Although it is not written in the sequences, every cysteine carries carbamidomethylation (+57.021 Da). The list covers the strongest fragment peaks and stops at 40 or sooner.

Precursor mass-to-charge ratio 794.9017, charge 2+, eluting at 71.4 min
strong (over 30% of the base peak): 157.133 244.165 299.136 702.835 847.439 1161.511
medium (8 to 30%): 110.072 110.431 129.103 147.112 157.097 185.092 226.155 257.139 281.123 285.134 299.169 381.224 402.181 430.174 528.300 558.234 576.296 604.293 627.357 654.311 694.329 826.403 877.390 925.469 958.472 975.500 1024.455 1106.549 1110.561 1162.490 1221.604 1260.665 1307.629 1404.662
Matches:
1) AIPSNMQGYVFHPK | confident, 99%
PTMs: none | Chemical formula: C73H109N19O19S | Mass error: +1.3 ppm | Cleavages seen: 10 of 13 | Protein: AppA (BATR1942_03325, A0ABM5LVI0) | Position in protein: 515-528 | Protein's organism: Bacillus atrophaeus | Observed mass: 1587.789 Da | Order not shown by the fragments: A1-I2, S4-N5, G8-Y9
Fragment ions:
147.112  y1
244.165  y2
381.224  y3
528.300  y4
627.357  y5
847.439  y7
975.500  y8
1106.549  y9
1307.629  y11
654.311  y11 2+
1404.662  y12
702.835  y12 2+
129.103  y1-H2O
226.155  y2-H2O
958.472  y8-NH3
694.329  y12-NH3 2+
157.133  a2
157.097  PS-CO internal
185.092  PS internal
257.139  FH-CO internal
281.123  PSN-H2O internal
285.134  FH internal
299.136  PSN internal
430.174  PSNM internal
558.234  PSNMQ internal
110.072  imm. H

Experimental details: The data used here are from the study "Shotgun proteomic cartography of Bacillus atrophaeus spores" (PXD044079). Material from Bacillus atrophaeus ATCC 9372 was analysed. Recorded for this sample: strain: ATCC 9372; material: spores; extract: SDS-PAGE single band, trypsin digest. Protease for the digest: trypsin. The peptides were measured on Q Exactive HF.